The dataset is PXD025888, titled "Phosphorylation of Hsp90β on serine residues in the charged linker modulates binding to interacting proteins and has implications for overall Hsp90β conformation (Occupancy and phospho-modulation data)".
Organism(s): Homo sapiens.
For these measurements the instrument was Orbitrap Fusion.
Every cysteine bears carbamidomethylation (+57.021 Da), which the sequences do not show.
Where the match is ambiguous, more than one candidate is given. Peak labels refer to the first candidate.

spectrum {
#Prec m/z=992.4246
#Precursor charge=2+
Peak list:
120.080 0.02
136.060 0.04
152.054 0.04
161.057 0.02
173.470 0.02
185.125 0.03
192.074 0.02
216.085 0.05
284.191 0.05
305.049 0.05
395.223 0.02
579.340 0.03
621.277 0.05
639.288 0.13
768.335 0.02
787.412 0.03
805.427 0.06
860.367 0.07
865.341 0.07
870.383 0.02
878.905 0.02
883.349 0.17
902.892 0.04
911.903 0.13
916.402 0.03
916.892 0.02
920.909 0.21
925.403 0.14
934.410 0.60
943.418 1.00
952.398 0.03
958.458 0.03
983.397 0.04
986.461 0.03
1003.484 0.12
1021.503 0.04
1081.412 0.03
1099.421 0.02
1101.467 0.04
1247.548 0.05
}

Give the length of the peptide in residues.
The peptide has 15 residues.

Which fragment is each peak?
[(185.125, "y1"), (284.191, "y2"), (579.340, "y4"), (805.427, "y6"), (1101.467, "y8"), (639.288, "b5"), (768.335, "b6"), (883.349, "b7"), (395.223, "y3-H2O"), (787.412, "y6-H2O"), (1003.484, "y8-H3PO4"), (1247.548, "y10-H3PO4"), (878.905, "y14-H3PO4++"), (621.277, "b5-H2O"), (865.341, "b7-H2O"), (1081.412, "b9-H3PO4"), (943.418, "precursor-H3PO4++"), (983.397, "precursor-H2O++")]

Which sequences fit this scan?
ER[+10.0083]EVDEDS[+79.9663]EPER[+10.0083]EVR[+10.0083] [99%]